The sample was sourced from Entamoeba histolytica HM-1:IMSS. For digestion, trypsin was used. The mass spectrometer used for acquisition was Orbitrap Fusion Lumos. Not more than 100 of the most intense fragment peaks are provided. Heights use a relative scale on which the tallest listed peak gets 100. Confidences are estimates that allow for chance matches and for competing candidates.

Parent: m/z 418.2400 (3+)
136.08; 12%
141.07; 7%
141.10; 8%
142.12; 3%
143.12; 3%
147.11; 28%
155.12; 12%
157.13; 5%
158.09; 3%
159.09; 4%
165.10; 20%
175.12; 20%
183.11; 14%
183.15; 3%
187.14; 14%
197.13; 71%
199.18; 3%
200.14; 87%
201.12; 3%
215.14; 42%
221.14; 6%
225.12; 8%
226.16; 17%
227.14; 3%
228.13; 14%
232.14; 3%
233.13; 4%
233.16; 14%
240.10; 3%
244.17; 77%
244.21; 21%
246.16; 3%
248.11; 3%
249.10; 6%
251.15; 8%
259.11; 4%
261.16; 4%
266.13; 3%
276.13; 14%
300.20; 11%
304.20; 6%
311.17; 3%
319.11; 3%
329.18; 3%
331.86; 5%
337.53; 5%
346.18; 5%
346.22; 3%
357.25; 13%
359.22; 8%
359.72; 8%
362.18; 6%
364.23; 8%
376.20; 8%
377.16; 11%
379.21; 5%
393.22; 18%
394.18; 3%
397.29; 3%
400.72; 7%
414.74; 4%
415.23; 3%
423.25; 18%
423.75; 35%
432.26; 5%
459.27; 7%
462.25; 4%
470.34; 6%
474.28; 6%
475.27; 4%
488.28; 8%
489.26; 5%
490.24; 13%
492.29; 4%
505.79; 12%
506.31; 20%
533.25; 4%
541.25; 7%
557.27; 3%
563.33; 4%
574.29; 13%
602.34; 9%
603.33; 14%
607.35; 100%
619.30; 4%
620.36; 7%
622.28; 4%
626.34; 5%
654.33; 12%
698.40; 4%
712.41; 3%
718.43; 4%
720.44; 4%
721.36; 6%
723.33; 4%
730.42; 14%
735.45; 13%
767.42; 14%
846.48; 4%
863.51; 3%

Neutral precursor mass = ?
Taking the proton mass 1.00728 off the m/z and then multiplying by 3 gives 1251.698 Da.

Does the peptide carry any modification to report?
Nope.

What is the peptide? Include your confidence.
ELFQQHLLPK
Match probability: 99%

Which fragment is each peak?
147.11 = y1+ | 215.14 = a2+ | 225.12 = b2-H2O+ | 226.16 = y2-H2O+ | 227.14 = y2-NH3+ | 244.17 = y2+ | 304.20 = y5++ | 337.53 = y8+++ | 357.25 = y3+ | 359.72 = y6-NH3++ | 364.23 = HLL internal | 379.21 = QHL internal | 394.18 = QQH internal | 423.75 = y7-NH3++ | 432.26 = y7++ | 470.34 = y4+ | 492.29 = QHLL internal | 505.79 = y8++ | 541.25 = FQQH internal | 718.43 = y6-NH3+ | 735.45 = y6+ | 846.48 = y7-NH3+ | 863.51 = y7+